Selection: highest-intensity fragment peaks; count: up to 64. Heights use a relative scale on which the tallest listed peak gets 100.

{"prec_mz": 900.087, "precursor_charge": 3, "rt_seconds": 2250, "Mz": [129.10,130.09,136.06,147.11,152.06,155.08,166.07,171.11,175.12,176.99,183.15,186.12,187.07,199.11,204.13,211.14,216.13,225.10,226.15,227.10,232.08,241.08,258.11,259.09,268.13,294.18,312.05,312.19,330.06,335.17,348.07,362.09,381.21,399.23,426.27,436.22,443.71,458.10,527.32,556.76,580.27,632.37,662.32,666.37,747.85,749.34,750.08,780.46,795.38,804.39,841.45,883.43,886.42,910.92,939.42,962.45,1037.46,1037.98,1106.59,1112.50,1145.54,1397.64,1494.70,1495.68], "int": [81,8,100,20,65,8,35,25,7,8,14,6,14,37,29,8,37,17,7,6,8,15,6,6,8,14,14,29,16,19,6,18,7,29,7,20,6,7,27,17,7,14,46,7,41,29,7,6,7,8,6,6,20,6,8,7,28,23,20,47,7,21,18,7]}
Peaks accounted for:
147.11 y(1)
204.13 y(2)
335.17 y(3)
436.22 y(4)
662.32 y(6)
749.34 y(7)
886.42 y(8)
443.71 y(8)(2+)
1112.50 y(10)
556.76 y(10)(2+)
1397.64 y(13)
1494.70 y(14)
747.85 y(14)(2+)
199.11 b(2)
312.19 b(3)
399.23 b(4)
527.32 b(5)
780.46 b(8)
129.10 y(1)-18
130.09 y(1)-17
186.12 y(2)-18
910.92 y(18)-98(2+)
1037.46 y(21)-98(2+)
294.18 b(3)-18
381.21 b(4)-18
1106.59 b(12)-98
171.11 a(2)
155.08 internal-PG
183.15 internal-PI-28
187.07 internal-GE
211.14 internal-PI
216.13 internal-SK
225.10 internal-HS
226.15 internal-KP
227.10 internal-PE
258.11 internal-GEA
426.27 internal-PISK
ID: TPISKPGVGEAS[Phospho]PPSTPEHSPETMGK 0.99
Mods: phosphorylation on S12; Calculated mass: 2697.2357 Da; Cleavages seen: 15 of 25; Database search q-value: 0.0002; Protein match: Crystallin beta-gamma domain containing 1 (Crybg1, A0A0G2JG52); Residues: 870-895; Species: Mus musculus; Order taken from the database: T1-P2, P6-V8, G9-S12, P14-T16, P17-E18, P21-E22

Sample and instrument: Source species: Mus musculus. The study tests whether the Src inhibitor peptide TAT-Cx43266-283 acts against lung cancer brain metastasis, using cancer stem cells from the murine LLC lung cancer line in vitro and as intracranial implants in immunocompetent mice. Phosphoproteomics of cells or brain tumour tissue was used to find signalling pathways changed by the peptide. Conditions of this sample: extract: phosphopeptides (titanium dioxide enrichment). The protease here was trypsin. MS/MS acquired on Q Exactive.